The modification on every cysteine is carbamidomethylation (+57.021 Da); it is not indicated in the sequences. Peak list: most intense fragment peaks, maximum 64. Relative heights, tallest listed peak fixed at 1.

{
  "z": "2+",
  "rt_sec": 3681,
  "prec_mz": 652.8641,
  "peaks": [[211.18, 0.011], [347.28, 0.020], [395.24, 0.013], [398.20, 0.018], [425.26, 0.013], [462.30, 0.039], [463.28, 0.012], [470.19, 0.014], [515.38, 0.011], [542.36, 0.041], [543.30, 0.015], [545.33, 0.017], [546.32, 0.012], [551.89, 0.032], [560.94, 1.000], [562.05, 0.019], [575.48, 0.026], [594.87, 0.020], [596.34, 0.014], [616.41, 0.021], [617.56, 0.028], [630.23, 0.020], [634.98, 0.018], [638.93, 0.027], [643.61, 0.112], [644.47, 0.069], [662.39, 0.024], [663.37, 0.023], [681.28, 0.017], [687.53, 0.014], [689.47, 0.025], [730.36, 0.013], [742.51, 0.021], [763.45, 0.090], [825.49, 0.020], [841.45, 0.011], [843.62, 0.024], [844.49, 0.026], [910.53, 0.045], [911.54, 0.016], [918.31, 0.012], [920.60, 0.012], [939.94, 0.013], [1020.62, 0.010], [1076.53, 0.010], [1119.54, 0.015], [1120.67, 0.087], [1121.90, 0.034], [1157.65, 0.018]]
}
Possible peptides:
1. AIPLFTSLDTAR	99%
Mods: none; Precursor error: +0.0 ppm; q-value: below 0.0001; Stretches of unproven order: P3-L4, T10-R12
Interpreted peaks: 347.28 [y3 +TAR], 462.30 [y4 +D], 575.48 [y5 +L], 662.39 [y6 +S], 763.45 [y7 +T], 910.53 [y8 +F], 1120.67 [y10 +PL], 560.94 [y10^2+], 617.56 [y11^2+ +I], 542.36 [b5], 843.62 [b8 +TSL], 551.89 [y10-18^2+], 825.49 [b8-18], 463.28 [y4 isotope], 543.30 [b5 isotope], 911.54 [y8 isotope]

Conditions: Sample: Cutibacterium granulosum DSM 20700. Protease used: trypsin. MS2 spectra: CID, acquired on Orbitrap Fusion Lumos. Expect fragment mass errors of up to 0.5 m/z.